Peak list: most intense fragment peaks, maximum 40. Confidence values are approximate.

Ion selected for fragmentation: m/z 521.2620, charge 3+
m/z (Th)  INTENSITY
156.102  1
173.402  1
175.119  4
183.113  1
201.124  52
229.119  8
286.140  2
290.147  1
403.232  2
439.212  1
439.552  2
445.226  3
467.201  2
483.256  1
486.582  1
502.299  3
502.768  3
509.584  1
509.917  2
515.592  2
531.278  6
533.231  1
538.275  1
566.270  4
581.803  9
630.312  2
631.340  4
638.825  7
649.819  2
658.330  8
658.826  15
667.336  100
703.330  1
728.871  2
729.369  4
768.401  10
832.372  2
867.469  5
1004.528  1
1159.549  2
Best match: DIGNTGHVHEVLDR
Confidence: secure
Theoretical neutral mass: 1560.7645 Da; Cleavages seen: 12 of 13; Species: Ferrimicrobium acidiphilum; Observed mass: 1560.764 Da
Interpreted peaks:
mz,ion
175.119,y1+
201.124,a2+
229.119,b2+
286.140,b3+
290.147,y2+
403.232,y3+
445.226,y12+++
502.299,y4+
502.768,y8++
515.592,precursor-NH3+++
531.278,y9++
581.803,y10++
630.312,y11-NH3++
631.340,y5+
638.825,y11++
658.330,y12-H2O++
658.826,y12-NH3++
667.336,y12++
768.401,y6+
867.469,y7+
1004.528,y8+
1159.549,b11+

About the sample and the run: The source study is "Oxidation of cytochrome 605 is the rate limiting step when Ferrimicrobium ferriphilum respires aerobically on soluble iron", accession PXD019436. The sample was prepared from Ferrimicrobium acidiphilum DSM 19497. Conditions of this sample: strain: DSM 19497; material: cells. The protease here was trypsin. The spectra come from Orbitrap Fusion, and fragmentation was by HCD.